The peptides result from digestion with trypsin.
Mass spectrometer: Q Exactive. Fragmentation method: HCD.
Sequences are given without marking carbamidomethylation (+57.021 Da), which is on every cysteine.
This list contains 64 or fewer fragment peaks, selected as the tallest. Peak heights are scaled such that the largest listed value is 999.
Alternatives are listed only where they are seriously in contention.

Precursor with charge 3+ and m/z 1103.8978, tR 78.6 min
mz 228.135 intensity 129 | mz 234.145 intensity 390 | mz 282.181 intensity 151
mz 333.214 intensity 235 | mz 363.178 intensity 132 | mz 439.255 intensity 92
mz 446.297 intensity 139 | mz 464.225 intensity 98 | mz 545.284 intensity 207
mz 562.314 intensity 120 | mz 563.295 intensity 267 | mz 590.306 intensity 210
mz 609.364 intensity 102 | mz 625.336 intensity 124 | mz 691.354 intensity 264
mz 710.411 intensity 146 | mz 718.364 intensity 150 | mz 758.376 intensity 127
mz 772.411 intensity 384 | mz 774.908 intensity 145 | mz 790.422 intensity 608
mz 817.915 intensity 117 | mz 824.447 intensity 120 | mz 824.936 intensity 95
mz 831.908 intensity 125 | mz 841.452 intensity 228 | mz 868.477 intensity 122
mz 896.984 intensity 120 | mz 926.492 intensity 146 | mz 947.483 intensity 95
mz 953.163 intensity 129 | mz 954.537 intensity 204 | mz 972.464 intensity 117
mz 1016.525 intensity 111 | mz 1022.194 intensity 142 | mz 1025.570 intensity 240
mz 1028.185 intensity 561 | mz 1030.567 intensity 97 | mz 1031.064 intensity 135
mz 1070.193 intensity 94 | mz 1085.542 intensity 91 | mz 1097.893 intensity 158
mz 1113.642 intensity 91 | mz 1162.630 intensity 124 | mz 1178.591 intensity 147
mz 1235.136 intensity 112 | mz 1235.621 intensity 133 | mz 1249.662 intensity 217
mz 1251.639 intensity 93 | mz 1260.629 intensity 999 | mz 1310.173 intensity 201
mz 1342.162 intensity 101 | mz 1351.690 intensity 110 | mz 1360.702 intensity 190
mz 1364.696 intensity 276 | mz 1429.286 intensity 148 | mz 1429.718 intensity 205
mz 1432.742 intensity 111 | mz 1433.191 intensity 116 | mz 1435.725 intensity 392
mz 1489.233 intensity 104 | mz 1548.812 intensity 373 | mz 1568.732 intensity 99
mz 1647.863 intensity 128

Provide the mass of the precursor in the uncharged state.
In daltons, 3308.672, from (m/z − 1.00728) × 3.

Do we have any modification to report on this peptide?
No, none to report.

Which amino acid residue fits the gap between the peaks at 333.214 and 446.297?
Between the peaks lies a gap of 113.083, matching leucine or isoleucine (L/I), for which the residue mass is 113.084.

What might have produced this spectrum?
LNPQHTVPLLDDDGFVLADSHAIMTYLVSK (prob. 99%)

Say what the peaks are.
{"228.14": "b2", "234.15": "y2", "333.21": "y3", "363.18": "internal-PQH", "439.26": "internal-PLLD", "446.30": "y4", "464.23": "internal-PQHT", "562.31": "a5", "563.30": "internal-PQHTV", "590.31": "b5", "609.36": "y5", "625.34": "y11 2+", "691.35": "b6", "710.41": "y6", "718.36": "y13 2+", "758.38": "b14 2+", "772.41": "b7-H2O", "774.91": "y14 2+", "790.42": "b7", "824.45": "y15 2+", "831.91": "b15 2+", "841.45": "y7", "926.49": "y17 2+", "954.54": "y8", "1025.57": "y9", "1028.19": "y28 3+", "1097.89": "prec-H2O 3+", "1113.64": "b10", "1162.63": "y10", "1178.59": "b22 2+", "1235.14": "b23 2+", "1249.66": "y11", "1251.64": "y23-H2O 2+", "1260.63": "y23 2+", "1310.17": "y24 2+", "1342.16": "b25-H2O 2+", "1351.69": "y25-H2O 2+", "1360.70": "y25 2+", "1364.70": "y12", "1435.73": "y13", "1489.23": "b27 2+", "1548.81": "y14", "1647.86": "y15"}